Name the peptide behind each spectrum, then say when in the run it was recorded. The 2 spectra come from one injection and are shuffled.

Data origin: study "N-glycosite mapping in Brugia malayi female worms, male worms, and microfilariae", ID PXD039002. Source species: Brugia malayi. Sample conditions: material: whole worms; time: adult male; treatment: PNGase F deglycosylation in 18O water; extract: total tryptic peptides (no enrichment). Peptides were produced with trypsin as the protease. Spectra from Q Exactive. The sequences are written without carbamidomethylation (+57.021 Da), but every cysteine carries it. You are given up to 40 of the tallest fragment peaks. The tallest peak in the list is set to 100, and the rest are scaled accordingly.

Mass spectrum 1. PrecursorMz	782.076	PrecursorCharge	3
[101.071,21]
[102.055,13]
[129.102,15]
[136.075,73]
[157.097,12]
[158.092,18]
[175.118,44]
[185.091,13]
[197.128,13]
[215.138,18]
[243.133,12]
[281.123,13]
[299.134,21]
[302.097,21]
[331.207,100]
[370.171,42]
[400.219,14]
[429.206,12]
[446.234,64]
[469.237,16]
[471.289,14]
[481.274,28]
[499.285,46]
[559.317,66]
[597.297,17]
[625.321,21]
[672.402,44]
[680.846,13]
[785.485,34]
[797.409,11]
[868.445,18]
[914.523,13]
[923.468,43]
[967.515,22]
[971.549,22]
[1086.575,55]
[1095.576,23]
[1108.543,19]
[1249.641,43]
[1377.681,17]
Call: VGTAGLPSNAVQYDGELIIN(+0.98)GVR
Estimated confidence: 99%
Alternative assignments: n/a
Annotation:
[101.071,21] (imm(Q))
[102.055,13] (imm(E))
[129.102,15] (a2)
[136.075,73] (imm(Y))
[157.097,12] (b2)
[158.092,18] (y1-17)
[175.118,44] (y1)
[185.091,13] (internal PS)
[197.128,13] (n/a)
[215.138,18] (internal EL-28)
[243.133,12] (internal EL)
[281.123,13] (internal PSN-18)
[299.134,21] (internal PSN)
[302.097,21] (internal DGE)
[331.207,100] (y3)
[370.171,42] (internal PSNA)
[400.219,14] (n/a)
[429.206,12] (y4-17)
[446.234,64] (y4)
[469.237,16] (internal PSNAV)
[471.289,14] (a6)
[481.274,28] (b6-18)
[499.285,46] (b6)
[559.317,66] (y5)
[597.297,17] (internal PSNAVQ)
[625.321,21] (y11^2)
[672.402,44] (y6)
[680.846,13] (n/a)
[785.485,34] (y7)
[797.409,11] (b9)
[868.445,18] (b10)
[914.523,13] (y8)
[923.468,43] (y17^2)
[967.515,22] (b11)
[971.549,22] (y9)
[1086.575,55] (y10)
[1095.576,23] (b12)
[1108.543,19] (n/a)
[1249.641,43] (y11)
[1377.681,17] (n/a)
RT: 136.9 min

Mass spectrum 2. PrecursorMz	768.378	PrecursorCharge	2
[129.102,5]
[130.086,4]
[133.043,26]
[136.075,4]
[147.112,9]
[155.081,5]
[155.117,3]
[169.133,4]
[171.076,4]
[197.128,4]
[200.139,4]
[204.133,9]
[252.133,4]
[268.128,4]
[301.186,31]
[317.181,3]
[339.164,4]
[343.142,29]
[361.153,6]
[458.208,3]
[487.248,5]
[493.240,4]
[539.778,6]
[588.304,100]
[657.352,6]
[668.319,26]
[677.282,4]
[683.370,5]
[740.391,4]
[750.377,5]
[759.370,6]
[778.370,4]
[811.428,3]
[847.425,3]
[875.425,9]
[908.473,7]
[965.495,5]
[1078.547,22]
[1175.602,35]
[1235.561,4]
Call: ISCPP(+15.99)GPAGPVGEPGK
Estimated confidence: 90%
Alternative assignments: n/a
Annotation:
[129.102,5] (y1-18)
[130.086,4] (y1-17)
[133.043,26] (imm(C(cam)))
[136.075,4] (n/a)
[147.112,9] (y1)
[155.081,5] (internal GP)
[155.117,3] (n/a)
[169.133,4] (internal PV-28)
[171.076,4] (internal P(+15.99)G)
[197.128,4] (internal PV)
[200.139,4] (n/a)
[204.133,9] (y2)
[252.133,4] (n/a)
[268.128,4] (internal PP(+15.99)G)
[301.186,31] (y3)
[317.181,3] (n/a)
[339.164,4] (internal P(+15.99)GPA)
[343.142,29] (b3-18)
[361.153,6] (b3)
[458.208,3] (b4)
[487.248,5] (y5)
[493.240,4] (internal PP(+15.99)GPAG)
[539.778,6] (y12^2)
[588.304,100] (y13^2)
[657.352,6] (n/a)
[668.319,26] (y14^2)
[677.282,4] (n/a)
[683.370,5] (y7)
[740.391,4] (y8)
[750.377,5] (n/a)
[759.370,6] (precursor-18^2)
[778.370,4] (n/a)
[811.428,3] (y9)
[847.425,3] (n/a)
[875.425,9] (n/a)
[908.473,7] (y10)
[965.495,5] (y11)
[1078.547,22] (y12)
[1175.602,35] (y13)
[1235.561,4] (b13)
RT: 97.8 min